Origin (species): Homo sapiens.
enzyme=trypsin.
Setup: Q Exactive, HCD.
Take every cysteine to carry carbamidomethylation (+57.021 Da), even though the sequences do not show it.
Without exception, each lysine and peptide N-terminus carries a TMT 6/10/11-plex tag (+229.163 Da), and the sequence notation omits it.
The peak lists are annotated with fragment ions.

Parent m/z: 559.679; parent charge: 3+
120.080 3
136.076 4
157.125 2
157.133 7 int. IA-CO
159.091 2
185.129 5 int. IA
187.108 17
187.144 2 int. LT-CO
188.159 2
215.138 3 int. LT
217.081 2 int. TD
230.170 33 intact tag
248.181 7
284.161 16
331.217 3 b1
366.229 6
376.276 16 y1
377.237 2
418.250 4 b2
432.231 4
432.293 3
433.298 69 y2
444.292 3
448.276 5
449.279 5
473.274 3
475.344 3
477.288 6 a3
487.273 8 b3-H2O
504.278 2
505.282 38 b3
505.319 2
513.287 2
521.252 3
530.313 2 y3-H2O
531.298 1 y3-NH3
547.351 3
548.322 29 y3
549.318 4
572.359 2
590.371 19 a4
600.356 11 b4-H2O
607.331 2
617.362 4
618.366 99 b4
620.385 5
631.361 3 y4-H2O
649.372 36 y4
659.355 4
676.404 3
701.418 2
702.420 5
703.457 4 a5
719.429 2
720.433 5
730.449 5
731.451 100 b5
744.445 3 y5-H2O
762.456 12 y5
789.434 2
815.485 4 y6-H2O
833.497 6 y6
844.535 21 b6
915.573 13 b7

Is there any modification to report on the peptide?
The answer is no.

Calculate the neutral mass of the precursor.
Computed: 1676.015 Da. Method: (m/z − 1.00728) × 3.

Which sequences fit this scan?
TSSIIIALTDGK 0.99

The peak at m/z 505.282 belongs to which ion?
The peak at m/z 505.282 comes from b3, that is, the first 3 residues (TSS), charge 1+.